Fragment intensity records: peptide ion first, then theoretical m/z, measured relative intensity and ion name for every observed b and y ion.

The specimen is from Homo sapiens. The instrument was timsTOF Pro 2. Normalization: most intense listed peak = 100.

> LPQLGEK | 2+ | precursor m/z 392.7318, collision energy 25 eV
276.155 19 y(2)
339.203 37 b(3)
446.261 18 y(4)
452.287 14 b(4)
509.308 31 b(5)
574.320 26 y(5)
638.351 15 b(6)
671.372 100 y(6)

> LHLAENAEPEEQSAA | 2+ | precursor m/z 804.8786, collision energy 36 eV
364.234 36 b(3)
376.183 23 y(4)
435.271 41 b(4)
564.314 33 b(5)
634.268 16 y(6)
678.357 27 b(6)
731.321 61 y(7)
749.394 78 b(7)
860.363 46 y(8)
878.437 100 b(8)
1104.532 23 b(10)
1174.486 6 y(11)
1233.575 22 b(11)
1361.633 14 b(12)

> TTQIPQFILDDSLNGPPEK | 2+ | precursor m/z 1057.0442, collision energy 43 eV
331.161 100 b(3)
373.208 32 y(3)
444.245 55 b(4)
470.261 48 y(4)
541.298 59 b(5)
641.325 43 y(6)
669.357 55 b(6)
754.409 70 y(7)
816.425 58 b(7)
929.509 26 b(8)
956.468 53 y(9)
1042.593 25 b(9)
1071.495 32 y(10)
1184.579 47 y(11)
1272.647 36 b(11)
1297.663 53 y(12)
1444.732 45 y(13)
1669.843 27 y(15)

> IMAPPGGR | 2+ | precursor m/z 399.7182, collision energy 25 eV
245.132 3 b(2)
386.215 3 y(4)
554.305 100 y(6)
624.317 3 b(7)
685.345 80 y(7)

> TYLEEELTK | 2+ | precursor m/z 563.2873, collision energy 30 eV
248.160 11 y(2)
265.118 11 b(2)
378.202 5 b(3)
490.287 18 y(4)
507.245 6 b(4)
619.330 13 y(5)
636.288 6 b(5)
748.372 63 y(6)
765.330 4 b(6)
861.456 100 y(7)
878.414 5 b(7)
979.462 2 b(8)
1024.520 4 y(8)

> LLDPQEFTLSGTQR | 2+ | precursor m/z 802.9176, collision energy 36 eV
227.175 15 b(2)
303.178 15 y(2)
342.202 54 b(3)
404.225 10 y(3)
439.255 12 b(4)
461.247 41 y(4)
548.279 96 y(5)
567.314 31 b(5)
661.363 45 y(6)
696.356 25 b(6)
762.410 100 y(7)
843.425 50 b(7)
909.479 79 y(8)
944.472 13 b(8)
1038.521 62 y(9)
1057.556 21 b(9)
1144.589 8 b(10)
1166.580 12 y(10)
1201.610 7 b(11)
1263.633 29 y(11)
1302.658 4 b(12)
1378.660 11 y(12)

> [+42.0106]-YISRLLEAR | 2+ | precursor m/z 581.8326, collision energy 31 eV
375.199 62 y(3)
488.283 100 y(4)
562.298 28 b(4)
601.367 70 y(5)
675.382 40 b(5)
788.466 32 b(6)
988.546 34 b(8)

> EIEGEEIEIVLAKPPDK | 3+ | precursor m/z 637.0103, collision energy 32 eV
243.134 20 b(2)
262.140 18 y(2)
359.193 37 y(3)
372.177 9 b(3)
429.198 26 b(4)
434.269 49 y(8)²⁺
456.245 100 y(4)
490.811 20 y(9)²⁺
555.332 25 y(10)²⁺
558.241 23 b(5)
584.340 13 y(5)
611.874 23 y(11)²⁺
655.377 35 y(6)
676.395 40 y(12)²⁺
687.283 25 b(6)
727.393 25 b(13)²⁺
740.917 24 y(13)²⁺
768.461 52 y(7)
769.427 79 y(14)²⁺
800.367 32 b(7)
833.949 74 y(15)²⁺
867.530 57 y(8)
890.491 23 y(16)²⁺
929.410 8 b(8)
980.614 44 y(9)
1042.494 19 b(9)
1109.656 22 y(10)
1141.562 11 b(10)
1222.741 20 y(11)
1351.783 10 y(12)

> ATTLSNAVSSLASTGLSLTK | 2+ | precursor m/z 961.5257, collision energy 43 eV
248.160 30 y(2)
274.140 13 b(3)
361.245 18 y(3)
387.224 52 b(4)
448.277 13 y(4)
474.256 13 b(5)
561.361 20 y(5)
588.299 33 b(6)
618.382 27 y(6)
659.336 52 b(7)
719.430 51 y(7)
758.404 56 b(8)
806.462 100 y(8)
845.436 18 b(9)
877.499 99 y(9)
932.468 24 b(10)
990.583 49 y(10)
1045.552 43 b(11)
1077.615 64 y(11)
1116.589 15 b(12)
1164.647 75 y(12)
1203.622 20 b(13)
1263.715 32 y(13)
1304.669 19 b(14)
1334.753 13 y(14)
1448.796 13 y(15)
1474.775 35 b(16)
1535.828 11 y(16)

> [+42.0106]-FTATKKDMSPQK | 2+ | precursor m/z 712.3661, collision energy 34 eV
590.297 54 y(5)
591.314 44 b(5)
705.324 58 y(6)
719.409 100 b(6)
833.419 44 y(7)
834.436 92 b(7)
965.476 50 b(8)
1062.561 75 y(9)
1133.598 23 y(10)
1277.620 50 b(11)

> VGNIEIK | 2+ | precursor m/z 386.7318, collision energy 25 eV
260.197 6 y(2)
271.140 6 b(3)
384.224 5 b(4)
389.239 12 y(3)
502.324 7 y(4)
513.267 3 b(5)
616.366 10 y(5)
626.351 5 b(6)
673.388 100 y(6)

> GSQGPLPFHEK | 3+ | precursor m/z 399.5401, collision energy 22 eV
273.119 34 b(3)
276.155 3 y(2)
329.171 31 y(5)²⁺
330.141 19 b(4)
413.214 18 y(3)
427.194 17 b(5)
434.240 28 y(7)²⁺
462.751 53 y(8)²⁺
526.780 31 y(9)²⁺
540.278 13 b(6)
560.283 20 y(4)
657.336 100 y(5)
770.420 16 y(6)
867.472 15 y(7)
924.494 21 y(8)

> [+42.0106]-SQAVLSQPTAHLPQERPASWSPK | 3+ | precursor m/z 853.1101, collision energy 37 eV
464.754 14 y(8)²⁺
529.275 9 y(9)²⁺
604.309 12 y(5)
628.330 19 b(6)
675.346 31 y(6)
756.389 11 b(7)
766.902 33 y(13)²⁺
772.399 3 y(7)
815.415 20 b(15)²⁺
852.944 19 y(15)²⁺
853.441 15 b(8)
901.471 8 y(16)²⁺
928.500 100 y(8)
1057.542 7 y(9)
1157.582 12 b(21)²⁺
1206.109 14 b(22)²⁺